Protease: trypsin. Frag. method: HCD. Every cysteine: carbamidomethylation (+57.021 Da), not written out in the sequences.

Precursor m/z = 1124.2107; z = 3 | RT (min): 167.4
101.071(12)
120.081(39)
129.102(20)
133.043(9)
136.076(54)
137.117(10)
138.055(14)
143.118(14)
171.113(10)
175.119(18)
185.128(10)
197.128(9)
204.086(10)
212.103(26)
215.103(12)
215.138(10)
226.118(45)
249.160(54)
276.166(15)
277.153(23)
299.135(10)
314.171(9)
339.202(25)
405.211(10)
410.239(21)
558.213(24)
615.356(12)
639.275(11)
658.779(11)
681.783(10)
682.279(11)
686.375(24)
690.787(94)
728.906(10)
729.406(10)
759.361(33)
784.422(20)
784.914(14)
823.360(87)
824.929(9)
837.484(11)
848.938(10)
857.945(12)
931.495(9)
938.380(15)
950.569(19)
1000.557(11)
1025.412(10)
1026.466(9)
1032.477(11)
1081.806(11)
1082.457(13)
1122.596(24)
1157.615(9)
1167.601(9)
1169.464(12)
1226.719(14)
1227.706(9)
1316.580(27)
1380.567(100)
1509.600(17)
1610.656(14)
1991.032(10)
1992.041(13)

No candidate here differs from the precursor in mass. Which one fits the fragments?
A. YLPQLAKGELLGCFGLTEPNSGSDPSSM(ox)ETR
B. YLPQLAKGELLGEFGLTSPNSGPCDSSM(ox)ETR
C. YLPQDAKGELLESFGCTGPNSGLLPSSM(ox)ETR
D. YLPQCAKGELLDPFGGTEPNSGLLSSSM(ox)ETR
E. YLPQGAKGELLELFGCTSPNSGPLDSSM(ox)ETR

A. Matched b and y ions by option: 20 for A, 9 for B, 8 for C, 5 for D and 5 for E.

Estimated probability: 99%
Labelled peaks:
101.071	immonium Q
120.081	immonium F
133.043	immonium C(cam)
136.076	immonium Y
143.118	int LG-CO
171.113	int LG
175.119	y1
185.128	int LA
197.128	int LT-H2O
212.103	int PN
215.138	int LT
226.118	int PQ
249.160	a2
276.166	y2
277.153	b2
299.135	int PNS
339.202	int LPQ
405.211	y3
410.239	int PQLA
558.213	int PNSGSD
615.356	b5
639.275	y5
681.783	y13-H2O++
682.279	y13-NH3++
686.375	b6
690.787	y13++
759.361	y7-CH4SO
823.360	y7
931.495	b17++
938.380	y8
1000.557	b9
1025.412	y9
1082.457	y10
1169.464	y11
1226.719	b11
1380.567	y13
1509.600	y14
1610.656	y15
1991.032	b18
1992.041	b18 iso1